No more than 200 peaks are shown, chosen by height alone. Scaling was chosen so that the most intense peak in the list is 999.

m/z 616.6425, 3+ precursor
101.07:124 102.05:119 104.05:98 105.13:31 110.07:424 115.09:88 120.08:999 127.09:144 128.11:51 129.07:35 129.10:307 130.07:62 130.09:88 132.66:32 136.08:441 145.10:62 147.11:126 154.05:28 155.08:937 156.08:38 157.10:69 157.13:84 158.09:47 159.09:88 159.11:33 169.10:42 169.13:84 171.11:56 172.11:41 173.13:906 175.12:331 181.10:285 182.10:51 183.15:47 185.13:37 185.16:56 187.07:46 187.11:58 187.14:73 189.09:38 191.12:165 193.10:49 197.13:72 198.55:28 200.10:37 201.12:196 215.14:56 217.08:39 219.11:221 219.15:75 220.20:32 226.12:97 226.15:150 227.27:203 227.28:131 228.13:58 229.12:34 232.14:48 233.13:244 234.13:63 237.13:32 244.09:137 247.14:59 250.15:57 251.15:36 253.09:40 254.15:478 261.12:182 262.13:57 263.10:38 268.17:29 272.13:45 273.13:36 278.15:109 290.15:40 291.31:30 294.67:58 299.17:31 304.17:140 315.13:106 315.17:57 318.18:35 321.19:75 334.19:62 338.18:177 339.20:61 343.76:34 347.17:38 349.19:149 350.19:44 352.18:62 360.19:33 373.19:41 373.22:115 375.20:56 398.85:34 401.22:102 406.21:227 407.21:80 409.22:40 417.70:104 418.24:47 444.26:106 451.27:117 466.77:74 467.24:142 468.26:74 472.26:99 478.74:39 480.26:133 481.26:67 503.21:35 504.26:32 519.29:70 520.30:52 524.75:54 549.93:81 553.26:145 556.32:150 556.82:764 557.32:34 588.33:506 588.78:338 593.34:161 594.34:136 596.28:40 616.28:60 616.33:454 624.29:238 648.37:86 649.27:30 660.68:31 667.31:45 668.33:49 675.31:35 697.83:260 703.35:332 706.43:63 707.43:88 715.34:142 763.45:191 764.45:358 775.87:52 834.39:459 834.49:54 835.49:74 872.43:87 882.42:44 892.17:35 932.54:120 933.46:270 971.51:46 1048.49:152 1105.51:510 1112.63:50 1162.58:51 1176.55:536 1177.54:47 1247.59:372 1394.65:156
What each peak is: 175.12 is y1+, 338.18 is y2+, 451.27 is y3+, 588.33 is y4+, 294.67 is y4++, 703.35 is y5+, 352.18 is y5++, 834.39 is y6+, 417.70 is y6++, 933.46 is y7+, 467.24 is y7++, 1048.49 is y8+, 524.75 is y8++, 1105.51 is y9+, 553.26 is y9++, 1176.55 is y10+, 588.78 is y10++, 1247.59 is y11+, 624.29 is y11++, 1394.65 is y12+, 697.83 is y12++, 775.87 is y14++, 549.93 is y15+++, 201.12 is b2+, 158.09 is y1-NH3+, 872.43 is y16-NH3++, 173.13 is a2+, 101.07 is internal AG-CO, 127.09 is internal PG-CO, 129.07 is internal AG, 129.10 is internal GV-CO, 155.08 is internal PG, 157.10 is internal GV, 191.12 is internal FA-CO, 200.10 is internal AAG, 219.11 is internal FA, 219.15 is internal VF-CO, 244.09 is internal AGD, 247.14 is internal VF, 251.15 is internal HI, 253.09 is internal DH, 254.15 is internal PGV, 268.17 is internal IPG, 272.13 is internal GDV, 290.15 is internal FAA, 304.17 is internal GVF, 315.13 is internal AAGD, 318.18 is internal VFA, 347.17 is internal FAAG, 375.20 is internal GVFA, 401.22 is internal PGVF, 472.26 is internal PGVFA, 104.05 is immonium M, 110.07 is immonium H, 120.08 is immonium F, 136.08 is immonium Y
First choice: SIPGVFAAGDVMDHIYR
Match confidence: high, 99%
Modifications: none; Molecular formula: C83H126N22O24S; Theoretical neutral mass: 1846.9036 Da; Precursor mass error: +1.1 ppm; Bond coverage: 14 of 16; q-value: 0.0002

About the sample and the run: Protease used: trypsin. MS2 fragmentation method: HCD.